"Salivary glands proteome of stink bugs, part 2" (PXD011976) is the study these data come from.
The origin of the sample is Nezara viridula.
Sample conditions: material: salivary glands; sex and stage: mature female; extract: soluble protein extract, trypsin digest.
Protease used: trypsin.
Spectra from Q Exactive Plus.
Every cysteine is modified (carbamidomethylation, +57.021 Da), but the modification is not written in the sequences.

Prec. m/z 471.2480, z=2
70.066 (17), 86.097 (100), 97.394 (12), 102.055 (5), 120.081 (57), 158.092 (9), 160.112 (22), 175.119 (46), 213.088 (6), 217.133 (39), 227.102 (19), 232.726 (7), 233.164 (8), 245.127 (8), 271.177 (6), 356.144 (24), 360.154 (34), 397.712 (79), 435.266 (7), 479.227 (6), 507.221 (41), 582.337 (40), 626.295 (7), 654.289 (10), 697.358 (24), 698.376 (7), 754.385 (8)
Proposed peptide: FPDFIFR, probability 0.98
Molecular formula: C48H64N10O10; Theoretical neutral mass: 940.4807 Da; Mass error: +0.8 ppm; Bonds covered: 5 of 6; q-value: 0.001; Specificity: one end was not made by the enzyme; Order not shown by the fragments: I5-F6
Assigned peaks: 175.119 is y1, 435.266 is y3, 582.337 is y4, 697.358 is y5, 397.712 is y6++, 245.127 is b2, 360.154 is b3, 507.221 is b4, 158.092 is y1-NH3, 217.133 is a2, 479.227 is a4, 213.088 is int(PD), 70.066 is Imm-P, 86.097 is Imm-L/I, 120.081 is Imm-F